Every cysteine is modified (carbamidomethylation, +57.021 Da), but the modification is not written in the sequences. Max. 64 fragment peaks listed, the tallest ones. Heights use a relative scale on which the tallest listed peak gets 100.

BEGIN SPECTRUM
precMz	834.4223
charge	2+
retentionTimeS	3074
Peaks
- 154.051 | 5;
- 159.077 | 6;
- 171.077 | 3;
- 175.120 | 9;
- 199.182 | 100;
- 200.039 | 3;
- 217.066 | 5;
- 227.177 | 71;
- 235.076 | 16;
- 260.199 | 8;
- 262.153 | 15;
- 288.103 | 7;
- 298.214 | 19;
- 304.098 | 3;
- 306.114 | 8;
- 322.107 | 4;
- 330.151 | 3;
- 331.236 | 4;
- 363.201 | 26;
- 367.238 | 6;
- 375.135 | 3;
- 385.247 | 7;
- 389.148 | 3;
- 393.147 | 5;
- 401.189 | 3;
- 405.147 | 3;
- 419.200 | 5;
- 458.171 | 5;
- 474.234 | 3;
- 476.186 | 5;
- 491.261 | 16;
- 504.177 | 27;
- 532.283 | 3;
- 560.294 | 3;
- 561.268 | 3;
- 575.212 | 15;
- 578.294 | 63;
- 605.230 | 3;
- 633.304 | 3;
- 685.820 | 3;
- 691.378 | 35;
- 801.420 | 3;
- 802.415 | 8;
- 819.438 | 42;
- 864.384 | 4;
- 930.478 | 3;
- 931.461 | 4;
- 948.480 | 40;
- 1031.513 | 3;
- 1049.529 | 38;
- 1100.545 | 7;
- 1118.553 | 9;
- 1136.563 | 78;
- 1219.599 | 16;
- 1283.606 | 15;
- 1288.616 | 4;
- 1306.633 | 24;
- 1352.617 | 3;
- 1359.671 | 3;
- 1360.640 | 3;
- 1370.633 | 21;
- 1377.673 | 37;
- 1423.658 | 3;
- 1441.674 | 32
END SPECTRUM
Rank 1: LIASM[Oxidation]STEQLSQTSR
Confidence: 99%
PTMs: oxidation on M5
Elemental formula: C67H118N20O27S
Calculated mass: 1666.8196 Da
Explained intensity: 88%
Order not fixed by the main ion series: none
Explained peaks:
199.182  a2
1136.563  y10
227.177  b2
578.294  y5
819.438  y7
948.480  y8
1049.529  y9
1377.673  y13-CH4SO
691.378  y6
1441.674  y13
363.201  y3
1306.633  y12-CH4SO
1370.633  y12
298.214  b3
491.261  y4
1219.599  y11-CH4SO
235.076  int. SM[Oxidation]
262.153  y2
1283.606  y11
1118.553  y10-H2O
175.120  y1
306.114  int. ASM[Oxidation]
802.415  y7-NH3
288.103  int. ASM[Oxidation]-H2O
385.247  b4
367.238  b4-H2O
159.077  int. AS
419.200  int. IASM[Oxidation]
217.066  int. SM[Oxidation]-H2O
393.147  int. ASM[Oxidation]S
322.107  int. SM[Oxidation]S
1288.616  b12-NH3
931.461  y8-NH3
1423.658  y13-H2O
1352.617  y12-H2O
930.478  y8-H2O
685.820  y12^2
304.098  int. SM[Oxidation]S-H2O
1031.513  y9-H2O
801.420  y7-H2O
561.268  y5-NH3
633.304  y11-H2O^2
474.234  y4-NH3
532.283  b5

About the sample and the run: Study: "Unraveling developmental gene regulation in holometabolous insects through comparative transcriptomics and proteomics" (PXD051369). The biological material was derived from Bombyx mori. Sample details: material: whole animal; time: egg, freshly laid (white); stage: egg. Enzyme: trypsin. The spectra come from Orbitrap Exploris 480, and fragmentation was by HCD.